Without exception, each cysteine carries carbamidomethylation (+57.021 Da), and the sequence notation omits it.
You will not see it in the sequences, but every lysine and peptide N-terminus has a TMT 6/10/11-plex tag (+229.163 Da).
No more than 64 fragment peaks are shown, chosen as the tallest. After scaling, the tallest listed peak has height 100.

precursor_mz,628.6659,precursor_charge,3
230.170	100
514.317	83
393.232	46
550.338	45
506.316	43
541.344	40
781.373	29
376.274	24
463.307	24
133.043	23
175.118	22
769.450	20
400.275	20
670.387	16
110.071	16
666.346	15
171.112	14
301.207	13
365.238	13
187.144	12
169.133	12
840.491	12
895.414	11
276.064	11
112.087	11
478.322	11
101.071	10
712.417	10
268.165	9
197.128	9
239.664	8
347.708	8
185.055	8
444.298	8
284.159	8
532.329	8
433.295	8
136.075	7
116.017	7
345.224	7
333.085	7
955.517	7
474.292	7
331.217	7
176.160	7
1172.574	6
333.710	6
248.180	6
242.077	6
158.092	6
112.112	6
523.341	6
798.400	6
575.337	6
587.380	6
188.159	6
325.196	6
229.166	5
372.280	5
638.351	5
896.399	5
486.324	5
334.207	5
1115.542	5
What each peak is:
| m/z | ion |
|---|---|
| 112.09 | immonium R-NH3 |
| 133.04 | immonium C(cam) |
| 158.09 | y1-NH3 |
| 175.12 | y1 |
| 230.17 | cleaved tag |
| 268.17 | int(PVA) |
| 301.21 | b1 |
| 333.09 | int(GCD) |
| 345.22 | y3 |
| 372.28 | a2 |
| 400.28 | b2 |
| 486.32 | a3 |
| 514.32 | b3 |
| 541.34 | y5 |
| 670.39 | y6 |
| 712.42 | b5 |
| 840.49 | y8 |
| 955.52 | y9 |
| 1115.54 | b9 |
| 1172.57 | y11 |
Sequence: AVNPTGCDAVEPVAVR (99%)
PTMs: only the fixed ones; Molecular formula: C77[13C]4H135N22[15N]O26S; Calculated mass: 1882.9774 Da; Error: -0.8 ppm; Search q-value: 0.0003; Observed mass: 1882.976 Da; Order not fixed by the main ion series: P4-T5, G6-C7, P12-V13, A14-V15

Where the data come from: The sample was sourced from Bos taurus. Experimental condition: strain: Holstein; material: blood plasma. The protease used was trypsin. Source instrument: Q Exactive Plus.